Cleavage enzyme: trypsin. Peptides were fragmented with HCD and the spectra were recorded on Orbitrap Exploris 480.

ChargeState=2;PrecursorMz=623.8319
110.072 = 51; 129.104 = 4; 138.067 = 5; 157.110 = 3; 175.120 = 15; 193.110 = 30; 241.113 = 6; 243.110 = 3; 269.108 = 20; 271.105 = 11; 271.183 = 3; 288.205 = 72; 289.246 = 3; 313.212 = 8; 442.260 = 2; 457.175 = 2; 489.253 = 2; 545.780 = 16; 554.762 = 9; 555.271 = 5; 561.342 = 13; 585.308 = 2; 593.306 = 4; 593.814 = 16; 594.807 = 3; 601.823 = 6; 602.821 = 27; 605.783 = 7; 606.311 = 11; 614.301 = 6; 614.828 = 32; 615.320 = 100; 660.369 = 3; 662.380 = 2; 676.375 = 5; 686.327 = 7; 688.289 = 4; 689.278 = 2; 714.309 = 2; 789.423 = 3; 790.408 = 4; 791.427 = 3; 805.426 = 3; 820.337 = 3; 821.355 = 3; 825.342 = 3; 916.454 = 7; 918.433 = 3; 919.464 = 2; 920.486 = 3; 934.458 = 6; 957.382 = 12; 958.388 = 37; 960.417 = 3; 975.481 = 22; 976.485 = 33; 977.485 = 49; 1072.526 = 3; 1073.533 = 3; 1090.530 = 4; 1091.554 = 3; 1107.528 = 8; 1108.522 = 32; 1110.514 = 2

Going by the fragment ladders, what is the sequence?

From precursor m/z 623.8319 and charge 2+, the neutral mass comes to 1245.649 Da.

Stepping through the y ions from the C-terminus, beginning from water plus a proton (19.018):
y1 175.120: +156.102 = R
y 561.342: +386.222 = a gap, not read here
y 676.375: +115.033 = D
y 805.426: +129.051 = E
y 934.458: +129.032 = E
Last y ion to whole peptide (MH+): 312.20 = a gap consistent with R + R

b ions read from the N-terminal end; the starting point is a proton (1.007):
b2 313.212: +312.205 = a gap consistent with R + R
b3 442.260: +129.048 = E
b5 686.327: +244.067 = a gap that may be D + E (this step gives no order)
b 1072.526: +386.199 = a gap, not read here
Step from the last b ion to MH+ less water: 156.12 = R

So far the sequence reads [312.205]EED[386.199]R, with masses in place of the unread parts.

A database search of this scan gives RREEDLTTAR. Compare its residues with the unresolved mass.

312.205: RR, 312.202 by calculation
386.199: LTTA, 386.217 by calculation
Peptide mass: 1245.643 Da (calculated).

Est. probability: 99%
Fragment ions:
| m/z | ion |
|---|---|
| 157.110 | y1-H2O |
| 175.120 | y1 |
| 313.212 | b2 |
| 442.260 | b3 |
| 545.780 | y9++ |
| 561.342 | y5 |
| 614.828 | parent-H2O++ |
| 615.320 | parent-NH3++ |
| 676.375 | y6 |
| 686.327 | b5 |
| 805.426 | y7 |
| 916.454 | y8-H2O |
| 934.458 | y8 |
| 1072.526 | b9 |
| 1073.533 | y9-NH3 |